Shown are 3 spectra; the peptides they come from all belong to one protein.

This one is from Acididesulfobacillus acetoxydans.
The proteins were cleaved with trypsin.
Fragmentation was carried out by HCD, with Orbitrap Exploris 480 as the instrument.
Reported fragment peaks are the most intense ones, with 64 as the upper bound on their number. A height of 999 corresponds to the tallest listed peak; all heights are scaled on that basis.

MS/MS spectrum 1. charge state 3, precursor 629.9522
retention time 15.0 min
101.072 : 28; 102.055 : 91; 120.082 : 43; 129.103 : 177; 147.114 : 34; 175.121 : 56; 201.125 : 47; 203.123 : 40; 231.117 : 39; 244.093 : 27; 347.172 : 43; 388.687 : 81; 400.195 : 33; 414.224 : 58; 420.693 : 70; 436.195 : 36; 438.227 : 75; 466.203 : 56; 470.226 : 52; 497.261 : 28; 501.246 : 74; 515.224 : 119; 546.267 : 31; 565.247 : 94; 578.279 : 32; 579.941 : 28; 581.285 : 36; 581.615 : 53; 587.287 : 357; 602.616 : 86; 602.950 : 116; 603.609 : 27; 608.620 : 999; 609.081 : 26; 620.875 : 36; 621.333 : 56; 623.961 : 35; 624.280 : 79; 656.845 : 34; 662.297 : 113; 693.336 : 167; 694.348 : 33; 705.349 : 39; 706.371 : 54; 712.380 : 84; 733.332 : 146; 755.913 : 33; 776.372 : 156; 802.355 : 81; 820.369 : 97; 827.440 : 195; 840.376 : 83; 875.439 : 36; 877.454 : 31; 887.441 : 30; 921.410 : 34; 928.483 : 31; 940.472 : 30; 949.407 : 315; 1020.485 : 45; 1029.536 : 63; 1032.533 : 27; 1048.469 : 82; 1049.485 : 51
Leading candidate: RQDDFASEVM(ox)KEM(ox)NR
Posterior probability: 99%
Ion assignments: 608.62 = precursor-64^3+, 949.41 = b8, 693.34 = y5, 776.37 = y6-64, 733.33 = b6, 515.22 = b4, 662.30 = b5, 820.37 = b7, 565.25 = y4, 102.06 = immonium E, 840.38 = y6, 1048.47 = b9, 802.36 = y13^2+, 624.28 = precursor-17^3+, 438.23 = y7-64^2+, 501.25 = y4-64, 420.69 = y6^2+, 175.12 = y1, 466.20 = b8-18^2+, 470.23 = y7^2+, 1020.49 = a9, 347.17 = y5^2+, 120.08 = immonium F, 436.20 = y3, 623.96 = precursor-18^3+, 921.41 = y7-18, 400.20 = b3, 101.07 = immonium Q

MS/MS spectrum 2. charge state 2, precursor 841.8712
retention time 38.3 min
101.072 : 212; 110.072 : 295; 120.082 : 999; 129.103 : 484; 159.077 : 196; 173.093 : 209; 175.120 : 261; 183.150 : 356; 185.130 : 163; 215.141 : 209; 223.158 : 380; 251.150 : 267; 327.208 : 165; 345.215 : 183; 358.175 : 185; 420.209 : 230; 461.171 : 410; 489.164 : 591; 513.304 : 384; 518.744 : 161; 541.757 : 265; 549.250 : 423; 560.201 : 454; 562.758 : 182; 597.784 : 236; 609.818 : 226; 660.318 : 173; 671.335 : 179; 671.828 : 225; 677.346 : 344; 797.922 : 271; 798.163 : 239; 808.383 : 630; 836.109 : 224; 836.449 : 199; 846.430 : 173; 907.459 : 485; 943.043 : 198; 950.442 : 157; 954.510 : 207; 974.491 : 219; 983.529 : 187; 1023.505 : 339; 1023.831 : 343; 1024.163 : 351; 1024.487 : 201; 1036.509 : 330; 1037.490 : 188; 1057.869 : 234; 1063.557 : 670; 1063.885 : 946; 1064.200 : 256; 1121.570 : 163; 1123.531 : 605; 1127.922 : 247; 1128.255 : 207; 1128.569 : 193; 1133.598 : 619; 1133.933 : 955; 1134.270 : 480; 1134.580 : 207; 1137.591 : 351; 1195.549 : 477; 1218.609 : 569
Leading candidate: (pyro)-QDDFASEVMKEMNR
Posterior probability: 99%
Ion assignments: 120.08 = immonium F, 808.38 = y6, 1123.53 = y9, 489.16 = b4, 907.46 = y7, 560.20 = b5, 549.25 = y4, 461.17 = a4, 677.35 = y5, 1036.51 = y8, 175.12 = y1, 597.78 = y10^2+, 420.21 = y3, 101.07 = immonium Q, 671.34 = y11^2+, 660.32 = y5-17, 518.74 = y8^2+

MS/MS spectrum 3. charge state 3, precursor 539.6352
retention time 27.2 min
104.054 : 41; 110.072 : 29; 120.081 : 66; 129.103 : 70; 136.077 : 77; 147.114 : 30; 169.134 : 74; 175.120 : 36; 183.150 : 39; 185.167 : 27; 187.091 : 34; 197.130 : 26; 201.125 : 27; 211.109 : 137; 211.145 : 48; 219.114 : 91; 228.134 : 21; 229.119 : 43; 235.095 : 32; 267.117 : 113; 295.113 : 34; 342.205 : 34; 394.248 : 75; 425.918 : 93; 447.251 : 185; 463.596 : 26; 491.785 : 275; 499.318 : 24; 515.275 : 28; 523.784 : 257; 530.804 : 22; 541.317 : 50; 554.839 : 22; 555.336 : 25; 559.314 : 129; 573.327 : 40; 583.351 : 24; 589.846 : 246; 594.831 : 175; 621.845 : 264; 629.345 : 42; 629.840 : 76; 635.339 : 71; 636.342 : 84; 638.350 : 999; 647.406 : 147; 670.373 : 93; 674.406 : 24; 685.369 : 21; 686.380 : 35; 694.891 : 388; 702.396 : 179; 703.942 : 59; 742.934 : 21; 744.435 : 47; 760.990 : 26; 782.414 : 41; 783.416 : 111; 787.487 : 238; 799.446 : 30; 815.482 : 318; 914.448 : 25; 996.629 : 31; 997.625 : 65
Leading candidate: (ac)-SVISAGMVKELRER
Posterior probability: 99%
Ion assignments: 638.35 = y11^2+, 694.89 = y12^2+, 702.40 = y5, 594.83 = y10^2+, 211.11 = b2-18, 559.31 = y9^2+, 629.84 = y11-17^2+, 744.44 = y13^2+, 229.12 = b2, 629.35 = y11-18^2+, 104.05 = immonium M, 175.12 = y1, 686.38 = y12-17^2+, 342.21 = b3, 201.13 = a2, 463.60 = y12^3+, 555.34 = y4-18, 530.80 = y8^2+, 685.37 = y5-17

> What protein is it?
Elongation factor Ts (tsf, A0A8S0WQD7).

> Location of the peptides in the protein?
SVISAGMVKELRER (2-15), RQDDFASEVMKEMNR (203-217), QDDFASEVMKEMNR (204-217).

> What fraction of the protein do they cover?
Residues covered: 29; residues in the protein: 217; coverage: 13%.